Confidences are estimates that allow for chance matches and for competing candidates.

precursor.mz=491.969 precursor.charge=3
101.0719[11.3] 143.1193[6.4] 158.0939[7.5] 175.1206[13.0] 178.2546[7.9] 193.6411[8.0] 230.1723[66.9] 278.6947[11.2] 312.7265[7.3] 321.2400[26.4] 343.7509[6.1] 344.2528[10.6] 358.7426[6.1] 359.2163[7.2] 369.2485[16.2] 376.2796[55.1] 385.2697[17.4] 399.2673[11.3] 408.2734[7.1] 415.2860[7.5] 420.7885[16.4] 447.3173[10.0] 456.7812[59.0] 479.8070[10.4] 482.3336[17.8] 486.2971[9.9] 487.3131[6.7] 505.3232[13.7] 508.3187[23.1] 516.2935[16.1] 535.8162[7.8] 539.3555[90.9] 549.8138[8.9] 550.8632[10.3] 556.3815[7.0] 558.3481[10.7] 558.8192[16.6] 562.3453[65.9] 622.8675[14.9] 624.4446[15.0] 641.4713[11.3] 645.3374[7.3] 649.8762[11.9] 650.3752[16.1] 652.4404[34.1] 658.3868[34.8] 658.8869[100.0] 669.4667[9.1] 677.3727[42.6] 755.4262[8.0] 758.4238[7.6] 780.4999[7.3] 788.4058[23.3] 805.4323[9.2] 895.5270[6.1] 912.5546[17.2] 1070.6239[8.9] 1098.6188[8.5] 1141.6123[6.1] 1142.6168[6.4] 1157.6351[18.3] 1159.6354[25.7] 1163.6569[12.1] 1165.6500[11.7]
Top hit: [TMT6plex]-RLGIQDGEK[TMT6plex]
Confidence in the match: confident, 99%
Competing matches: n/a
Formula: C58[13C]8H114N16[15N]2O19; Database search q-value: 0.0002; Neutral mass: 1472.885 Da
What each peak is:
m/z 101.0719: Imm-Q
m/z 193.6411: b1 2+
m/z 230.1723: intact tag
m/z 278.6947: b3 2+
m/z 376.2796: y1
m/z 399.2673: b5 2+
m/z 456.7812: b6 2+
m/z 482.3336: b2-NH3
m/z 486.2971: precursor-NH3 3+
m/z 487.3131: y2-H2O
m/z 505.3232: y2
m/z 535.8162: y8-H2O 2+
m/z 539.3555: b3-NH3
m/z 549.8138: b8 2+
m/z 556.3815: b3
m/z 562.3453: y3
m/z 641.4713: a4
m/z 652.4404: b4-NH3
m/z 669.4667: b4
m/z 677.3727: y4
m/z 780.4999: b5-NH3
m/z 788.4058: y5-NH3
m/z 805.4323: y5
m/z 895.5270: b6-NH3
m/z 912.5546: b6
m/z 1070.6239: y8-H2O
m/z 1098.6188: b8

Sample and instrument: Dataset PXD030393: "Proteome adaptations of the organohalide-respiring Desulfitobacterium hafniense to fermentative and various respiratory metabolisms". Sample organism: Desulfitobacterium hafniense DCB-2. Recorded for this sample: strain: DCB-2; material: cells; extract: OFF-Gel peptide fraction; fraction: 07. The digesting enzyme was trypsin. Recorded with HCD fragmentation (instrument: Orbitrap Fusion Lumos).